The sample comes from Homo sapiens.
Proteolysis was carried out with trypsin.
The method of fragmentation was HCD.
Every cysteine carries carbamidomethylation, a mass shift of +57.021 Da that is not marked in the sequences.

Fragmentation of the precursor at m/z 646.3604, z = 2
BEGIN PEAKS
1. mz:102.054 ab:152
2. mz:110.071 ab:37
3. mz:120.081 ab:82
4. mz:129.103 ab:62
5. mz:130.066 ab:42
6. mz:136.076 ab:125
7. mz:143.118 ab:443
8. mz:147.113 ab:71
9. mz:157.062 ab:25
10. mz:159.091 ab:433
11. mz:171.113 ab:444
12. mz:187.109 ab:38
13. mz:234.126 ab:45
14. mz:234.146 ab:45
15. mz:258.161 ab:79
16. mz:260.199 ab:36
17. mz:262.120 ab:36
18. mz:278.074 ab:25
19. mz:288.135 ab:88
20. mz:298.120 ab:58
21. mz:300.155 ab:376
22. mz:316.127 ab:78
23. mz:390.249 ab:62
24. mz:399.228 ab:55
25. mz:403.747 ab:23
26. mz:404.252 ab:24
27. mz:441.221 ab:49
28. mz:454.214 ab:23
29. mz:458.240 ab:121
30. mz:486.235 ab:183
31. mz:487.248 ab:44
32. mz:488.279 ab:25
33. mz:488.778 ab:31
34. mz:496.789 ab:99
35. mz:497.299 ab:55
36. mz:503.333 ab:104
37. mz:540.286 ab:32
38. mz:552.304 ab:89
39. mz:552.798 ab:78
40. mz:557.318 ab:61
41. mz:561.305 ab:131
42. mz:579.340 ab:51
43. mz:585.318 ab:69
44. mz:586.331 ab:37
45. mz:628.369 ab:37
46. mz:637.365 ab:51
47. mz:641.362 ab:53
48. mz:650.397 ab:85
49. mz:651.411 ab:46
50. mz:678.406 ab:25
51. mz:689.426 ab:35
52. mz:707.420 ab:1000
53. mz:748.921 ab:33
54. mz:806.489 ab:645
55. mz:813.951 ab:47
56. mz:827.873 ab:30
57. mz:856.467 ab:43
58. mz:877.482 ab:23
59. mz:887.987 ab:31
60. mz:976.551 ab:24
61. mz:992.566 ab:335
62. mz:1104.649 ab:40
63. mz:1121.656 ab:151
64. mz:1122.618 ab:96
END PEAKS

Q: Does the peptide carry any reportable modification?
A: No, none.

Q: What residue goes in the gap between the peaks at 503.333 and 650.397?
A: Spacing 147.064 -> phenylalanine (F), residue mass 147.068.

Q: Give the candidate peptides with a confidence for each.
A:
1. GLEWVGFIRSK 0.99

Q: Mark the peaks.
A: 147.113 -> y(1), 234.146 -> y(2), 390.249 -> y(3), 503.333 -> y(4), 650.397 -> y(5), 707.420 -> y(6), 806.489 -> y(7), 403.747 -> y(7)++, 992.566 -> y(8), 496.789 -> y(8)++, 561.305 -> y(9)++, 171.113 -> b(2), 300.155 -> b(3), 486.235 -> b(4), 129.103 -> y(1)-H2O, 488.279 -> y(8)-NH3++, 552.304 -> y(9)-H2O++, 552.798 -> y(9)-NH3++, 143.118 -> a(2), 458.240 -> a(4), 637.365 -> p-H2O++, 288.135 -> EW-CO internal, 298.120 -> EW-H2O internal, 316.127 -> EW internal, 102.054 -> Imm-E, 120.081 -> Imm-F, 159.091 -> Imm-W, 404.252 -> y(7)++ isotope

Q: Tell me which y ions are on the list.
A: y1, y2, y3, y4, y5, y6, y7, y8 and y9.